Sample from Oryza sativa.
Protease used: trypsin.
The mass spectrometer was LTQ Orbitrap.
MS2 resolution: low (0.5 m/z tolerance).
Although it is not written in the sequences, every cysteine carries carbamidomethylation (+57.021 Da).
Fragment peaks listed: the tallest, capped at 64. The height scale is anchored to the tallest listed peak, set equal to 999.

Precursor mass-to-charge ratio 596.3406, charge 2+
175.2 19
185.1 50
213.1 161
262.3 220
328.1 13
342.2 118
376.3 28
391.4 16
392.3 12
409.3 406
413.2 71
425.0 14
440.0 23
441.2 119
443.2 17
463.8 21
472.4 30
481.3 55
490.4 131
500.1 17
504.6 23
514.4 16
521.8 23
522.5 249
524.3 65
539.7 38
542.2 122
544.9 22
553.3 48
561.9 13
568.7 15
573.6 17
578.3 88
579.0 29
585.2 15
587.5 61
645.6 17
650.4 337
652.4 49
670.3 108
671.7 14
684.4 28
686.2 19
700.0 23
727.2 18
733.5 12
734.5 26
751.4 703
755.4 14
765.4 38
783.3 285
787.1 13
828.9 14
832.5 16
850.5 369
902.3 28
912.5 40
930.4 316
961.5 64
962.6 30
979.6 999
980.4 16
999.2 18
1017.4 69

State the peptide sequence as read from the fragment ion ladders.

The 2+ precursor ion, m/z 596.3406, has neutral mass 1190.667 Da.

Starting from water plus a proton (19.018), the y series reads from the C-terminus:
y2 262.3: +243.3 = maybe D + K/Q, or E + N, or G + W, or R + S; order not shown
y3 409.3: +147.0 = F
y4 522.5: +113.2 = L/I
y5 650.4: +127.9 = K/Q
y6 751.4: +101.0 = T
y7 850.5: +99.1 = V
y8 979.6: +129.1 = E
How far from the last y ion to MH+? 212.1 = maybe D + P, or L/I + V; order not shown

From the N-terminus, the b series, with one proton (1.007) as its origin:
b2 213.1: +212.1 = maybe D + P, or L/I + V; order not shown
b3 342.2: +129.1 = E
b4 441.2: +99.0 = V
b5 542.2: +101.0 = T
b6 670.3: +128.1 = K/Q
b7 783.3: +113.0 = L/I
b8 930.4: +147.1 = F
Remaining mass between the last b ion and MH+ - H2O: 243.3 = maybe D + K/Q, or E + N, or G + W, or R + S; order not shown

Sequence with mass gaps: <gap 212.1>EVT(K/Q)LF<gap 243.3>. Each L may be isoleucine.

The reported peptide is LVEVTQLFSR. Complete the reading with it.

The gap of 212.1 is LV, calculated 212.152.
The gap of 243.3 is SR, calculated 243.133.
Peptide mass: 1190.666 Da (calculated).

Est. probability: 99%
Interpreted peaks: {"y2": 262.3, "y3": 409.3, "y4": 522.5, "y5": 650.4, "y6": 751.4, "y6^2+": 376.3, "y7": 850.5, "y8": 979.6, "y8^2+": 490.4, "y9^2+": 539.7, "b2": 213.1, "b3": 342.2, "b4": 441.2, "b5": 542.2, "b6": 670.3, "b7": 783.3, "b8": 930.4, "y6-NH3": 734.5, "y8-H2O": 961.5, "b5-H2O": 524.3, "b6-H2O": 652.4, "b7-H2O": 765.4, "b8-H2O": 912.5, "a2": 185.1, "a4": 413.2, "prec-H2O^2+": 587.5, "y8 iso1": 980.4}